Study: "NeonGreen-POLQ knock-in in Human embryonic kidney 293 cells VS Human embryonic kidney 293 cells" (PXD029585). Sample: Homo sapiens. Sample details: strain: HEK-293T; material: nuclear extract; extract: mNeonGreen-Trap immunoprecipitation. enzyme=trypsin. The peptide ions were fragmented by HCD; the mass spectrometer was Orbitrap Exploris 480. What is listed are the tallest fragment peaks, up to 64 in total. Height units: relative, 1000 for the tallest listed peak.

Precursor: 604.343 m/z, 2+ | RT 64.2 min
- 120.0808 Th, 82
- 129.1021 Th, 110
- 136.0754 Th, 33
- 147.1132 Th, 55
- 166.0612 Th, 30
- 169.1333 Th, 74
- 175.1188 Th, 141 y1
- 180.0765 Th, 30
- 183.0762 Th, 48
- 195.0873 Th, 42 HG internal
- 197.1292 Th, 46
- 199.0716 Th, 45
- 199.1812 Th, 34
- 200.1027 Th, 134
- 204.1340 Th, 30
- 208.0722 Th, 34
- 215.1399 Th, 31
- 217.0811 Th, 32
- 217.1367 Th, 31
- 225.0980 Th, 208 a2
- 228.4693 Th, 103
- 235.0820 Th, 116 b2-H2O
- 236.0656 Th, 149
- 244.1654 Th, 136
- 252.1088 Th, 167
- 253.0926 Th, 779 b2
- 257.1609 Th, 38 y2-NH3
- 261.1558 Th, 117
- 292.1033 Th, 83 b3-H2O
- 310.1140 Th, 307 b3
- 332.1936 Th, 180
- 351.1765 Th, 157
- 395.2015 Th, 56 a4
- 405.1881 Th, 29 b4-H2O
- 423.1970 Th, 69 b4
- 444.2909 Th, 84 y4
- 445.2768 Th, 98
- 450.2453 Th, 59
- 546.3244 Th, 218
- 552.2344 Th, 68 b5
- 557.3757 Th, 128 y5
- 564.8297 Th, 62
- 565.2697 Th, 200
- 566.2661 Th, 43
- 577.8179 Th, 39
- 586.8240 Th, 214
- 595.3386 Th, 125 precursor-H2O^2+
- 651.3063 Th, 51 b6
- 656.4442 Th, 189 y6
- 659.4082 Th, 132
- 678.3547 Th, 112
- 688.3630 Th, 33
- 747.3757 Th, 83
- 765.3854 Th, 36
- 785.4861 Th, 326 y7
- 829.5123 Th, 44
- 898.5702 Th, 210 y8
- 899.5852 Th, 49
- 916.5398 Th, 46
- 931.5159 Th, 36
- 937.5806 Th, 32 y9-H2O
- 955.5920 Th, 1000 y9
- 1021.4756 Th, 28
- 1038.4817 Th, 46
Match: DHGLEVLGLVR (confidence 99%)
PTMs: none
Elemental formula: C53H90N16O16
Calculated mass: 1206.6721 Da
Backbone bonds with an ion: 7 of 10
Residues the ladder does not order: D1-H2, G8-V10
Probably co-isolated: NHVVDISESGLITIAGGK [z=3] - y1 147.1132, y2 204.1340, b2 252.1088, y3 261.1558, y4 332.1936, b3 351.1765, y5 445.2768, b4 450.2453, y6 546.3244, b5 565.2697, y7 659.4082, b6 678.3547, b7 765.3854, y9 829.5123, y10 916.5398, b10 1038.4817